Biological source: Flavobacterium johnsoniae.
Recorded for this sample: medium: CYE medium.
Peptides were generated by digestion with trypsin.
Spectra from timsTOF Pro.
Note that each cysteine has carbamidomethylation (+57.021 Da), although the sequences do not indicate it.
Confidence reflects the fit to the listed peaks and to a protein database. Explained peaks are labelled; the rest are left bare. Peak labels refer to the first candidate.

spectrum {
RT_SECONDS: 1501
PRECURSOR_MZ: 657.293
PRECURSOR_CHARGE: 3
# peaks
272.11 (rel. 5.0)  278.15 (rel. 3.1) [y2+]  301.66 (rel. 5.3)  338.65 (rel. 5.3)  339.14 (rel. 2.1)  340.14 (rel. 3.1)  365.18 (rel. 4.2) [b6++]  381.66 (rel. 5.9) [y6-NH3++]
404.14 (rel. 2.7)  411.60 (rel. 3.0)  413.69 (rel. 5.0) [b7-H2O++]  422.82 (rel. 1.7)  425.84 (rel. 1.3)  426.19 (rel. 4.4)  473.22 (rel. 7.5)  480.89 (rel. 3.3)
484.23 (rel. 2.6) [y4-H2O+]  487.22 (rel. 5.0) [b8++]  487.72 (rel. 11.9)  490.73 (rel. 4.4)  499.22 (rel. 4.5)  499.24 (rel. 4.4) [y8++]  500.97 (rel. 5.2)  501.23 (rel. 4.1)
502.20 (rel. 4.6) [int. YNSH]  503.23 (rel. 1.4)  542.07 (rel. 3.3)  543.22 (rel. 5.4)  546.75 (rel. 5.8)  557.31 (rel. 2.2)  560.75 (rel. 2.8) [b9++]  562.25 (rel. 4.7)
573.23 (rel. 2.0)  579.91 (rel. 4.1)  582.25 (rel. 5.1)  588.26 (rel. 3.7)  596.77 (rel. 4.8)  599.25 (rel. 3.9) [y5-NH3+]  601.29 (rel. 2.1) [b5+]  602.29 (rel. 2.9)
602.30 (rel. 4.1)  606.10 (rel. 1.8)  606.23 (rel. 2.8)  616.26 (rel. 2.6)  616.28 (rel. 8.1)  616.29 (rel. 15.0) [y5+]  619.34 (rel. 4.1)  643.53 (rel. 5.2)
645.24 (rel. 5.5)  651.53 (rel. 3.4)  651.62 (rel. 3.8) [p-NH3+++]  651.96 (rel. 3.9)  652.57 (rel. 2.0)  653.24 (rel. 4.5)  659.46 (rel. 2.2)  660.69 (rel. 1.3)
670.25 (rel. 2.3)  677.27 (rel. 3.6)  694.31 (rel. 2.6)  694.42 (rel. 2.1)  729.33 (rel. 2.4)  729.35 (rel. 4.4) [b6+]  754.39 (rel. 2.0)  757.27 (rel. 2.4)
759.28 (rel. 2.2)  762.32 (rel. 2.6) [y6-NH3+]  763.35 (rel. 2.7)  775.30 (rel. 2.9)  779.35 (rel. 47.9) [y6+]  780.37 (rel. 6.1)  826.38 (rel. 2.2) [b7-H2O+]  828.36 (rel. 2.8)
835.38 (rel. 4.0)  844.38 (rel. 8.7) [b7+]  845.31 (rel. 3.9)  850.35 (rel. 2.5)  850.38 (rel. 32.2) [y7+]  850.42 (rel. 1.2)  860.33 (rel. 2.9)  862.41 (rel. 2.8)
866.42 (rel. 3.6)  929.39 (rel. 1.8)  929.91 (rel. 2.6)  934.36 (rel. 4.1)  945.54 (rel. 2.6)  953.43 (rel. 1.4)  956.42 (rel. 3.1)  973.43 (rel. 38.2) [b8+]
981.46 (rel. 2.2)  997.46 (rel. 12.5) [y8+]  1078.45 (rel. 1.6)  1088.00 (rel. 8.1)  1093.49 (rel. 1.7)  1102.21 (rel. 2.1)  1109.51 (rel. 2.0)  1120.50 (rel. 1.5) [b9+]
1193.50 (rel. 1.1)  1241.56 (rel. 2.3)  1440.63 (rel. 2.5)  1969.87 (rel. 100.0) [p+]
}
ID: ISREDQDEFAYNSHMK
Estimated confidence: 99%
Modifications: none; Elemental formula: C83H124N24O30S; Calculated mass: 1968.8636 Da; Share of listed intensity explained: 54%; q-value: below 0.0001; Measured neutral mass: 1968.857 Da; Order taken from the database: I1-D5, N12-H14, M15-K16